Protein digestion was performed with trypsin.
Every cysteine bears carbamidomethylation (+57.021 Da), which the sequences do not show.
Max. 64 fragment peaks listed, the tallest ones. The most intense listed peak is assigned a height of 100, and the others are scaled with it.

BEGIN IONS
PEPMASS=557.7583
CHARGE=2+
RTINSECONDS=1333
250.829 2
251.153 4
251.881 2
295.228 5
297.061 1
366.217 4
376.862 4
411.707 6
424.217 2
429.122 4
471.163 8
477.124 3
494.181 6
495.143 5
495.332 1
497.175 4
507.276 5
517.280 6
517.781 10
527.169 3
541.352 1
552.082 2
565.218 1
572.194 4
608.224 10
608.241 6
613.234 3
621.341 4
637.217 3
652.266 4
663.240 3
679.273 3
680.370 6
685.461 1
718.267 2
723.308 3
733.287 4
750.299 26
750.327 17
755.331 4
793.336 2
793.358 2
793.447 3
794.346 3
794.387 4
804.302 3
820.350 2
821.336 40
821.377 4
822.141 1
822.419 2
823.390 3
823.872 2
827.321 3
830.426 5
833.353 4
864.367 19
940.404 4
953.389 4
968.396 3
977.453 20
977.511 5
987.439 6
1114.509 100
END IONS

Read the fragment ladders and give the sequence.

For the precursor at m/z 557.7583 in charge state 2+, the neutral mass is 1113.502 Da.

Take water plus a proton (19.018) as the start and read the y series from the C-terminus:
y(n) 621.341: +602.323 = an unread stretch
y(n) 864.367: +243.026 = Y(+79.97)
y(n) 977.453: +113.086 = L/I
Subtract the last y ion from the whole peptide (MH+): 137.06 = H

For the b series, read from the N-terminus and start from a proton (1.007):
b2 251.153: +250.146 = possibly H + L/I
b3 494.181: +243.028 = Y(+79.97)
b4 608.224: +114.043 = N
b6 750.299: +142.075 = possibly A + A
b7 821.336: +71.037 = A
b8 968.396: +147.060 = F
From the last b ion to the whole peptide (MH+, less water): 128.10 = K

Result: HLY[Phospho]N<142.075>AFK, incomplete where a mass is shown. Any L could be I.

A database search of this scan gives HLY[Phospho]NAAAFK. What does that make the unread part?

Gap 142.075 -> AA (142.074)
Peptide mass: 1113.501 Da (calculated).

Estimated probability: 0.99
Peak identities: 1114.509 precursor; 821.336 b7; 750.299 b6; 977.453 y8; 864.367 y7; 608.224 b4; 471.163 internal LY[Phospho]N; 494.181 b3; 251.153 b2; 429.122 internal Y[Phospho]NA; 621.341 y6; 940.404 a8; 804.302 b7-NH3; 968.396 b8